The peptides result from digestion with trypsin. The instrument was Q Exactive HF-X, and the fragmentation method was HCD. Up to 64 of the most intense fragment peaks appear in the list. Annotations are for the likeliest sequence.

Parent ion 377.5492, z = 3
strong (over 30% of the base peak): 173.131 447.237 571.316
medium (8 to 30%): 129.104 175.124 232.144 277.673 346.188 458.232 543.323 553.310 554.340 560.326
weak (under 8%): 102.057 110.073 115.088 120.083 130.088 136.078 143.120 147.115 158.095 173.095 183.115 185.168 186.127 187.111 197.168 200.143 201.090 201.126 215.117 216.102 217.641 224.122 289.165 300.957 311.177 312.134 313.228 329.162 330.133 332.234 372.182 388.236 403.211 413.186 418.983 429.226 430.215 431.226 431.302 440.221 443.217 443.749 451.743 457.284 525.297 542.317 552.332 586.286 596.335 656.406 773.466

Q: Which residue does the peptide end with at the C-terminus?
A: Arginine [R].

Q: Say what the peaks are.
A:
- y1 +R, 175.124
- y2 +G, 232.144
- y3 +N, 346.188
- y4 +T, 447.237
- y4++, 224.122
- y5 +I, 560.326
- b2 +KA, 200.143
- b4 +EE, 458.232
- b5 +L, 571.316
- y1-NH3, 158.095
- y2-NH3, 215.117
- y3-NH3, 329.162
- y4-H2O, 429.226
- y4-NH3, 430.215
- y5-H2O, 542.317
- b2-NH3, 183.115
- b3-H2O, 311.177
- b4-H2O, 440.221
- b5-H2O, 553.310
- a5, 543.323
- AE-CO internal, 173.095
- AE internal, 201.090
- TN internal, 216.102
- AEE internal, 330.133
- EEL internal, 372.182
- AEEL internal, 443.217
- imm(E), 102.057

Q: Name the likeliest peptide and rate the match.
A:
1) KAEELITNGR, probability 99%